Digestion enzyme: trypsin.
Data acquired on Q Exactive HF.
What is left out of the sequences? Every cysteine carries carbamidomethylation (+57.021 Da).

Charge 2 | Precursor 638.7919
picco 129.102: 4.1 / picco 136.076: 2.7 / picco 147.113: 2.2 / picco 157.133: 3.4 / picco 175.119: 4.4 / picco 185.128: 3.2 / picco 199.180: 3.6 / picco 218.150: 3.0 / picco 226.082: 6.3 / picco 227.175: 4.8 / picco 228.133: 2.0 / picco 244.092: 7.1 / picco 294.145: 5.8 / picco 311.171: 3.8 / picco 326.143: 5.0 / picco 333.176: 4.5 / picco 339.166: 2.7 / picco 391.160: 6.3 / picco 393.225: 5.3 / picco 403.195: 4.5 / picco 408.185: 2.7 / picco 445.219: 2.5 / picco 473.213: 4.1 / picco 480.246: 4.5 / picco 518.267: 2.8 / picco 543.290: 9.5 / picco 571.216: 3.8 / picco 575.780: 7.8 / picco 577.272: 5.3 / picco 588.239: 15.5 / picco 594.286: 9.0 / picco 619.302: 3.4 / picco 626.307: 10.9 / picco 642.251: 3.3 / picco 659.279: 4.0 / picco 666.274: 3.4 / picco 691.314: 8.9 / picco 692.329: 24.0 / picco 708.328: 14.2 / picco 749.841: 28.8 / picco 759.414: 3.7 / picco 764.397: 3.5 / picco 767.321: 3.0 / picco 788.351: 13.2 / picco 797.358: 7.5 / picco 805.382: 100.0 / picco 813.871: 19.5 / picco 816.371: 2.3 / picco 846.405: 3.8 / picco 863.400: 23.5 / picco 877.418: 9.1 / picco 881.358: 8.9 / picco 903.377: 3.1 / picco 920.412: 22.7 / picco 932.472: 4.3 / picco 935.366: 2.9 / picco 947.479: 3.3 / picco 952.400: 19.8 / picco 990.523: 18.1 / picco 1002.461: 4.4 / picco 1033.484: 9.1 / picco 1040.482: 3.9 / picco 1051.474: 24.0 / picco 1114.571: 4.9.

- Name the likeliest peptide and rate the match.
  ENLDPNNFDAK
P(correct): 0.99
Alternative assignments: none found

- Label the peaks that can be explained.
  147.113: y1+
218.150: y2+
333.176: y3+
480.246: y4+
594.286: y5+
708.328: y6+
805.382: y7+
403.195: y7++
920.412: y8+
1033.484: y9+
244.092: b2+
129.102: y1-H2O+
788.351: y7-NH3+
903.377: y8-NH3+
226.082: b2-H2O+
339.166: b3-H2O+
666.274: b6-NH3+
228.133: internal NL
326.143: internal PNN
473.213: internal PNNF
588.239: internal PNNFD
659.279: internal PNNFDA